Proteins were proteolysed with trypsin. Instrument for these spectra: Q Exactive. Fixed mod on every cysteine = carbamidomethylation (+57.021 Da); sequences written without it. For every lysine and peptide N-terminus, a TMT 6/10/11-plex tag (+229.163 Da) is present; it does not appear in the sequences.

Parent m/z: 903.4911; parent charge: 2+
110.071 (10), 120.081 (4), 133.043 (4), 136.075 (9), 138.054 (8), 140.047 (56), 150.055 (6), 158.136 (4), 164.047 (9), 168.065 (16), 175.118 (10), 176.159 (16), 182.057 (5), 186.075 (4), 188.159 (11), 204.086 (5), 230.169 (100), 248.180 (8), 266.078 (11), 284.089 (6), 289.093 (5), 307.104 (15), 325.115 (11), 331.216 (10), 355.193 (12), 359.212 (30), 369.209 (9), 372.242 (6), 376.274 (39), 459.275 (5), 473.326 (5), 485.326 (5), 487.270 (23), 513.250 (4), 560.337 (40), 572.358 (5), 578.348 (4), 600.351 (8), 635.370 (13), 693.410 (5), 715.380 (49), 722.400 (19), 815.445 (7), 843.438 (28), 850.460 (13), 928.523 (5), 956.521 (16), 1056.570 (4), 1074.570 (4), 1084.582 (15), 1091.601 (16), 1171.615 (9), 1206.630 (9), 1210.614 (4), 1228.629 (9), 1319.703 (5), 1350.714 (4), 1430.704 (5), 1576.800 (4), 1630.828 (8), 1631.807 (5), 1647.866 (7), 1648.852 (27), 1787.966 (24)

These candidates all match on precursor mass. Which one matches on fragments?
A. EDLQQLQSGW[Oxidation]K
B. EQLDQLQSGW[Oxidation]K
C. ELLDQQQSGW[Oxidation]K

Option B, EQLDQLQSGW[Oxidation]K. Totals of matched b and y ions: 14 for A, 18 for B and 11 for C.

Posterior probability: 0.90
Peak labels: 230.169 [whole tag] | 331.216 [a(1)] | 359.212 [b(1)] | 376.274 [y(1)] | 459.275 [a(2)] | 487.270 [b(2)] | 560.337 [y(2)-H2O] | 572.358 [a(3)] | 578.348 [y(2)] | 600.351 [b(3)] | 635.370 [y(3)] | 715.380 [b(4)] | 722.400 [y(4)] | 815.445 [a(5)] | 843.438 [b(5)] | 850.460 [y(5)] | 928.523 [a(6)] | 956.521 [b(6)] | 1074.570 [y(7)-NH3] | 1084.582 [b(7)] | 1091.601 [y(7)] | 1171.615 [b(8)] | 1206.630 [y(8)] | 1210.614 [b(9)-H2O] | 1228.629 [b(9)] | 1319.703 [y(9)] | 1430.704 [b(10)]